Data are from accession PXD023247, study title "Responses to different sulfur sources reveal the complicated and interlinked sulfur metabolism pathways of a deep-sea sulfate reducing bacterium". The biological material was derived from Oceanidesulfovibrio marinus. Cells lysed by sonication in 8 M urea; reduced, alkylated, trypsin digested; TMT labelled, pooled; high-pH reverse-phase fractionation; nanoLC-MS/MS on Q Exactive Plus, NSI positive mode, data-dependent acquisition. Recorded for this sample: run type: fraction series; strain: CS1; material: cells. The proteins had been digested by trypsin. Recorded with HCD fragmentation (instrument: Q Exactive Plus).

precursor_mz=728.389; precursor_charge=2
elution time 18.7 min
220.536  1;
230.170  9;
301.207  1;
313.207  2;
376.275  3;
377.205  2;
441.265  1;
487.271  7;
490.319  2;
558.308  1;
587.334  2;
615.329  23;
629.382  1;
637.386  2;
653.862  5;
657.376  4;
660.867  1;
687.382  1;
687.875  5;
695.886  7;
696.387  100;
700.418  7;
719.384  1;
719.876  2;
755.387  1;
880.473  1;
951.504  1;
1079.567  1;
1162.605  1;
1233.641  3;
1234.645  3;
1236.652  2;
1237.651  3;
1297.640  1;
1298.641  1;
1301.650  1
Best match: [TMT6plex]-M[Oxidation]QANEFNK[TMT6plex] - highly likely
Matched intensity: 60%
Backbone bonds with an ion: 6 of 7
From protein: Large ribosomal subunit protein uL29 (rpmC, A0A6P1ZGC1)
Organism: Oceanidesulfovibrio marinus
Residues whose order the peaks leave open: N4-E5
Peak identities:
696.387 → p-CH4SO^2+
230.170 → intact tag
376.275 → y1
719.876 → p-NH3^2+
637.386 → y3
377.205 → b1
490.319 → y2
951.504 → y6
719.384 → p-H2O^2+
1079.567 → y7
880.473 → y5
441.265 → b2-CH4SO
755.387 → b5-CH4SO